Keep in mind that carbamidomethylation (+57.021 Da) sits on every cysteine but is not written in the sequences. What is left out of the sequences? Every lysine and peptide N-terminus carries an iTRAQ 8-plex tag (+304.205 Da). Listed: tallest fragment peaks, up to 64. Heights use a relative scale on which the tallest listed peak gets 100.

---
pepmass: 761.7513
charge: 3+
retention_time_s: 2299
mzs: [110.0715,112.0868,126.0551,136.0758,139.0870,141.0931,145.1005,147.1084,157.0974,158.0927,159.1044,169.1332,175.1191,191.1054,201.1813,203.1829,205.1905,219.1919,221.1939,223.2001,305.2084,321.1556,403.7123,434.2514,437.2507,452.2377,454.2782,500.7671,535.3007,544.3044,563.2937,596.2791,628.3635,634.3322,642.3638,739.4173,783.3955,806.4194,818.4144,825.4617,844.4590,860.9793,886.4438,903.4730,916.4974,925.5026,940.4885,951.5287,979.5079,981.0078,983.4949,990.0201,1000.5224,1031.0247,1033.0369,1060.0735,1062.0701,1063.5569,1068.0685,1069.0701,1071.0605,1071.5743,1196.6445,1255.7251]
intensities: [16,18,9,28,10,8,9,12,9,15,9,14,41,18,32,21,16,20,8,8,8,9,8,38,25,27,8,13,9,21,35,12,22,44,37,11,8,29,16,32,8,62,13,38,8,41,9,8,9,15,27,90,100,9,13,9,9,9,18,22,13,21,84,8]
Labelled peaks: 112.0868 Imm-R-NH3, 136.0758 Imm-Y, 158.0927 y1-NH3+, 175.1191 y1+, 321.1556 y2-NH3+, 403.7123 y8++, 434.2514 b1+, 452.2377 y9++, 454.2782 PSLR internal, 500.7671 y10++, 535.3007 a2+, 544.3044 b7++, 563.2937 b2+, 596.2791 y6+, 634.3322 b3+, 642.3638 b9++, 739.4173 b11++, 806.4194 y8+, 818.4144 b5+, 825.4617 y16++, 860.9793 y17++, 886.4438 y9-NH3+, 903.4730 y9+, 916.4974 b15++, 925.5026 y18++, 983.4949 y10-NH3+, 1000.5224 y10+, 1196.6445 y12+
Leading candidate: EEAPSLRPVPPPISGGGYR (almost certain, 99%)
Modifications: only the fixed ones
Calculated monoisotopic mass: 2282.2326 Da
Bonds covered: 11 of 18
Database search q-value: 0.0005
Protein match: Fibrinogen beta chain (FGB, A0A452ENA3)
Residues: 57-75
Order taken from the database: P4-S5, L6-R7, P8-V9, P12-I13, S14-G15, G16-Y18

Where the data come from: The material is from Capra hircus. The sample: strain: Anhui white goat; material: ovary; itraq mix: prepubertal and pubertal ovaries. The sample was digested using trypsin. Data acquired on Q Exactive HF.